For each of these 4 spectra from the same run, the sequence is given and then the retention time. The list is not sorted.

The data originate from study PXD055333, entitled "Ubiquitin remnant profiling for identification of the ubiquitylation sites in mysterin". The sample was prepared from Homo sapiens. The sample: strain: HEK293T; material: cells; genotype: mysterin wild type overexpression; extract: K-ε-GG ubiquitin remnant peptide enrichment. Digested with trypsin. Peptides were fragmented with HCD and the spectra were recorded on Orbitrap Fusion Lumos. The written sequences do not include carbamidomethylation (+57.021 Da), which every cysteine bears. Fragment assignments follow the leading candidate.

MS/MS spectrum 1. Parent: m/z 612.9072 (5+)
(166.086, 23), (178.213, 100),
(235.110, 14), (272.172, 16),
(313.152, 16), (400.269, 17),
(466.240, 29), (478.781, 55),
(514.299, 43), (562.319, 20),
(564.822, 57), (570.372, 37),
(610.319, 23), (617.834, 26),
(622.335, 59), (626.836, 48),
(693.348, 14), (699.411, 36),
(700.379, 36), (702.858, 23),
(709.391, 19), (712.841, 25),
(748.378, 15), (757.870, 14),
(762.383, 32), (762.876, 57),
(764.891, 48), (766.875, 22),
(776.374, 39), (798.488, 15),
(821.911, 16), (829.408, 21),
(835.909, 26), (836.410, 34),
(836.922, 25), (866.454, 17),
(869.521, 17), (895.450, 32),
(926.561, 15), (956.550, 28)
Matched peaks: 272.172 y2 +PR | 400.269 y3 +K | 570.372 y5 +GI | 699.411 y6 +E | 798.488 y7 +V | 869.521 y8 +A | 956.550 y9 +S | 478.781 y9²⁺ | 514.299 y10²⁺ +A | 564.822 y11²⁺ +T | 622.335 y12²⁺ +D | 766.875 y14²⁺ +EC | 562.319 b10²⁺ | 626.836 b11²⁺ +E | 700.379 b12²⁺ +F | 764.891 b13²⁺ +E | 829.408 b14²⁺ +E | 693.348 y13-H2O²⁺ | 757.870 y14-H2O²⁺ | 617.834 b11-H2O²⁺
First choice: GTGK[GG]ERPGLIEFEECDTASAVEGIKPR (99%)
tR = 67.5 min

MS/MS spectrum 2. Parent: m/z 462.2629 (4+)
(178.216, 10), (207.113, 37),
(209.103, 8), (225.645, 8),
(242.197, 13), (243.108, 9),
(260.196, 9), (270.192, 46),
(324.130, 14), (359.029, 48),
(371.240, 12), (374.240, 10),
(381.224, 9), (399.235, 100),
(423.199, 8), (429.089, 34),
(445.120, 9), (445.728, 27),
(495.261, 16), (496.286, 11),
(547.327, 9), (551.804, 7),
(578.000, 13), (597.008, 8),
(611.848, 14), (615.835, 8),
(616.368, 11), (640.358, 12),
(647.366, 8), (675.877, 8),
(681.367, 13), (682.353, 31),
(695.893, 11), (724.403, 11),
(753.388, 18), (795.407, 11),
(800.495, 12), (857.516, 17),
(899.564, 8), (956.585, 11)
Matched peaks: 260.196 y2 +LK | 374.240 y3 +N | 857.516 y6 +LQK[GG] | 956.585 y7 +V | 547.327 y8²⁺ +H | 640.358 y10²⁺ +DA | 675.877 y11²⁺ +A | 724.403 y12²⁺ +P | 270.192 b2 +RI | 399.235 b3 +E | 496.286 b4 +P | 682.353 b6 +AD | 753.388 b7 +A | 445.728 b8²⁺ +H | 495.261 b9²⁺ +V | 551.804 b10²⁺ +L | 615.835 b11²⁺ +Q | 381.224 b3-H2O | 242.197 a2 | 371.240 a3 | 209.103 int(AH) | 324.130 int(DAH) | 423.199 int(DAHV)
First choice: RIEPADAHVLQK[GG]NLK (99%)
tR = 47.4 min

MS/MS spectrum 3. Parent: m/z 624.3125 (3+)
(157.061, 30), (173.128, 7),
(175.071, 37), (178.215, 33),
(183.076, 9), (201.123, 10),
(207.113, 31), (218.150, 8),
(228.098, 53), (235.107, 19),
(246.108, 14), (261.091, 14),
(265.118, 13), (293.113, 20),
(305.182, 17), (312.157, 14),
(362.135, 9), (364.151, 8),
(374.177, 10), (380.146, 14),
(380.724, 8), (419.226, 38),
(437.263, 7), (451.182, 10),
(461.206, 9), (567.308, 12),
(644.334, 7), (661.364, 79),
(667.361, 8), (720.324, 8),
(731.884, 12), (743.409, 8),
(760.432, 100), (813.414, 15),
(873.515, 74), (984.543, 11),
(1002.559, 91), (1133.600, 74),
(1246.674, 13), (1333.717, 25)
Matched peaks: 218.150 y2 +AK | 305.182 y3 +S | 419.226 y4 +N | 661.364 y5 +K[GG] | 760.432 y6 +V | 380.724 y6²⁺ | 873.515 y7 +I | 437.263 y7²⁺ | 1002.559 y8 +E | 1133.600 y9 +M | 567.308 y9²⁺ | 1246.674 y10 +L | 1333.717 y11 +S | 667.361 y11²⁺ | 731.884 y12²⁺ +E | 813.414 y13²⁺ +Y | 175.071 b2 +SS | 246.108 b3 +A | 201.123 y2-NH3 | 644.334 y5-NH3 | 743.409 y6-NH3 | 984.543 y8-H2O | 157.061 b2-H2O | 228.098 b3-H2O | 720.324 b7-H2O | 207.113 int(AY-CO) | 235.107 int(AY) | 261.091 int(ME) | 265.118 int(YE-CO) | 293.113 int(YE) | 362.135 int(YES-H2O) | 364.151 int(AYE) | 374.177 int(LME) | 380.146 int(YES) | 451.182 int(SAYE) | 461.206 int(ESLM)
First choice: SSAYESLMEIVK[GG]NSAK (99%)
tR = 83.0 min

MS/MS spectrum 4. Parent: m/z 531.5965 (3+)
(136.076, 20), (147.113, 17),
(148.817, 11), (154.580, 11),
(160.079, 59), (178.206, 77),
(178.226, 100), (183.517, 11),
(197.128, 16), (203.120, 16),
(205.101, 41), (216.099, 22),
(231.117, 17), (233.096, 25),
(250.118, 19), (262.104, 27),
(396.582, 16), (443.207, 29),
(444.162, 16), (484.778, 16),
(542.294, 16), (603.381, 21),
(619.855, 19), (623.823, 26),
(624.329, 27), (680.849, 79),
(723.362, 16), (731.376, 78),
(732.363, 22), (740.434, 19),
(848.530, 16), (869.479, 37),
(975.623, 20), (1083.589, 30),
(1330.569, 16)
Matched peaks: 147.113 y1 +K | 603.381 y4 +TIK[GG] | 740.434 y5 +H | 869.479 y6 +E | 484.778 y7²⁺ +V | 1083.589 y8 +D | 542.294 y8²⁺ | 623.823 y9²⁺ +Y | 680.849 y10²⁺ +N | 731.376 y11²⁺ +T | 233.096 b2 +MT | 205.101 a2 | 216.099 int(TN) | 136.076 immonium Y | 624.329 y9²⁺ 13C
First choice: MTNYDVEHTIK[GG]K (90%) / MTNYDVEHTIKK[GG] (5%)
The peaks do not settle the modification site.
tR = 44.6 min